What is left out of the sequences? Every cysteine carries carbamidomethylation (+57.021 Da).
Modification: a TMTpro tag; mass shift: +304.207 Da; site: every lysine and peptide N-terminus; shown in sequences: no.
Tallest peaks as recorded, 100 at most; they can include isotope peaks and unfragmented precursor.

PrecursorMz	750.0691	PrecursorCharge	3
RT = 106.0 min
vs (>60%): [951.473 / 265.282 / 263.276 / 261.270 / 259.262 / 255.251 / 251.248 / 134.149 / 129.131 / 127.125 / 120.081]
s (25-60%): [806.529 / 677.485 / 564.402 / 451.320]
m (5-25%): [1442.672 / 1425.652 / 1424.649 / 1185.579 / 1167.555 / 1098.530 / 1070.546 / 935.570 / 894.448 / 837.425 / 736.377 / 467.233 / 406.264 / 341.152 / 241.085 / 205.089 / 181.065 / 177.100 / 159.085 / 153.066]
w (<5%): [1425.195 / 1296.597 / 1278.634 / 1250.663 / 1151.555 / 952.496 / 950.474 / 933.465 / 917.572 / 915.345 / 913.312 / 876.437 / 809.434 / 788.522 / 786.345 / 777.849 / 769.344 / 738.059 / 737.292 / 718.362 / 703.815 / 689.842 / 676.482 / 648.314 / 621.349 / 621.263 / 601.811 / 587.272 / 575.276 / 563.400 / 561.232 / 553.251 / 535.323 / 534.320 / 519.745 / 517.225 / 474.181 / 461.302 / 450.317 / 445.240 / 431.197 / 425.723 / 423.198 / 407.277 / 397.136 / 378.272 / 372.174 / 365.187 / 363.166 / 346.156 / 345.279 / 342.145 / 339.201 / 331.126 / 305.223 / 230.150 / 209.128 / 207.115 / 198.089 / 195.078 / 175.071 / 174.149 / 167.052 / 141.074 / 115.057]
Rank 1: TQSDTGGFSQEELLK
Confidence: 99%
PTMs: only the fixed ones
Elemental formula: C85[13C]14H160N20[15N]4O34
Precursor error: -1.1 ppm
Cleavages seen: 14 of 14
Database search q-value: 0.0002
Precursor neutral mass: 2247.185 Da
Assignments: 120.08 immonium F, 129.13 tag reporter, 134.15 tag reporter, 951.47 b7, 127.13 tag reporter, 564.40 y2, 451.32 y1, 677.49 y3, 806.53 y4, 1442.67 b11, 1098.53 b8, 935.57 y5, 736.38 b4, 837.43 b5, 894.45 b6, 1185.58 b9, 1424.65 b11-H2O, 1070.55 a8, 1167.56 b9-H2O, 406.26 b1, 1425.65 b11-H2O 13C, 534.32 b2, 876.44 b6-H2O, 809.43 a5, 917.57 y5-H2O, 621.35 b3, 933.47 b7-H2O, 535.32 b2 13C, 474.18 int(SQEE), 363.17 int(FSQ), 1296.60 b10-NH3, 331.13 int(QSD), 788.52 y4-H2O, 372.17 int(EEL), 718.36 b4-H2O, 378.27 a1

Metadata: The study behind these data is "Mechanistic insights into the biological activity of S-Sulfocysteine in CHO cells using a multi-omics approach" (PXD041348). This sample is of Cricetulus griseus origin. Recorded for this sample: run type: fraction series; strain: CHO-K1 GS; material: cells; extract: tryptic peptides, high pH reversed-phase fraction; fraction: fraction 2. The sample was digested using trypsin. For these measurements the instrument was timsTOF Pro.